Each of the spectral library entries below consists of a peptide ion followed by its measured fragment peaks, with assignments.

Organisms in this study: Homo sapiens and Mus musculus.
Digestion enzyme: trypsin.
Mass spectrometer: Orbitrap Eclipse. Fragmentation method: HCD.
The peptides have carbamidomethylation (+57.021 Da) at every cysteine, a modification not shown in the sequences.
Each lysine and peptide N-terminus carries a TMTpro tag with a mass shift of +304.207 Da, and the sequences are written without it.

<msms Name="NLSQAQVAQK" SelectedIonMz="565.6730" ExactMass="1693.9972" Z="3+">
<mz_array>136.076 155.081 175.119 181.473 181.480 183.076 183.113 198.087 200.103 200.139 216.098 230.170 232.177 233.180 281.188 281.680 292.672 299.171 300.684 301.185 305.214 309.698 310.151 310.190 311.135 322.241 365.214 374.220 378.222 388.288 391.263 400.733 409.738 418.254 418.298 419.258 450.317 451.320 461.305 504.347 531.339 532.342 561.368 562.352 579.379 591.379 601.363 615.378 619.374 633.389 636.400 649.413 650.416 719.369 719.437 729.421 746.431 747.432 749.484 790.474 818.469 835.495 918.532 946.526</mz_array>
<intensity_array>5.5 5.0 4.9 8.5 7.3 12.4 10.5 11.1 26.8 8.4 7.9 11.7 6.1 12.6 10.5 10.9 16.7 6.0 4.3 77.1 26.7 12.7 5.6 17.0 4.0 4.4 37.9 7.8 3.9 12.5 4.1 5.0 20.8 4.6 4.6 97.9 6.2 100.0 4.4 16.0 5.6 92.8 6.8 27.7 48.4 6.3 73.3 5.5 73.6 5.7 9.0 3.9 79.3 4.4 12.0 16.5 4.0 75.2 23.9 8.9 52.2 10.3 5.8 33.4</intensity_array>
<ion>"" "" "" "" "" "" "" "SQ-18 internal" "QA internal" "" "SQ internal" "" "" "" "" "y2-17(2+)" "" "AQV internal" "" "" "cleaved tag" "" "" "" "" "" "" "" "" "" "a1" "" "" "" "" "b1" "" "y1" "" "a2" "" "b2" "y2-18" "y2-17" "y2" "a3" "b3-18" "" "b3" "y3-17" "" "" "y3" "" "a4" "b4-18" "" "b4" "y4" "a5" "b5" "" "a6" "b6"</ion>
</msms>
P(correct): 99%

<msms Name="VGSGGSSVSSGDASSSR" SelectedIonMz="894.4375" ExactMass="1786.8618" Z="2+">
<mz_array>158.092 175.119 181.472 181.478 181.885 214.081 227.791 231.214 236.532 245.124 258.639 286.085 302.145 304.231 305.214 312.425 314.146 332.156 339.548 347.119 349.182 355.040 376.287 396.194 400.146 404.282 418.157 436.216 461.304 469.167 477.241 489.241 496.216 507.252 548.337 571.017 604.272 749.409 766.333 810.353 818.431 836.440 853.365 907.519 952.433 961.079 1039.462 1139.797 1240.535 1281.623 1327.573 1327.861 1384.590 1554.694 1555.697 1558.718 1596.718 1608.718 1609.709 1615.726 1626.729 1630.738 1632.745 1755.542</mz_array>
<intensity_array>8.0 16.8 10.1 73.5 2.9 2.9 3.2 3.4 3.2 6.7 3.0 3.3 3.0 3.8 21.7 3.1 4.9 8.5 3.1 4.4 7.0 3.3 16.3 3.5 3.0 18.4 4.0 6.5 7.2 4.0 4.0 8.9 4.3 100.0 5.5 3.6 4.1 4.8 7.0 3.8 4.4 8.6 7.6 5.1 5.3 3.7 6.8 3.5 7.6 4.6 6.2 3.8 28.6 3.8 5.8 4.9 5.4 7.8 16.3 8.3 38.1 13.4 10.3 3.4</intensity_array>
<ion>"y1-17" "y1" "" "" "" "" "" "" "" "y2-17" "" "" "" "" "cleaved tag" "" "" "y3-17" "" "SSGD internal" "y3" "" "a1" "" "" "b1" "" "y4" "b2" "" "" "y5-18" "" "y5" "b3" "" "y6-18" "b6" "y8" "" "b7-18" "b7" "y9" "" "y10" "" "y11" "" "y14" "b12" "y15" "" "y16" "" "" "" "" "" "" "" "" "" "" ""</ion>
</msms>
P(correct): 99%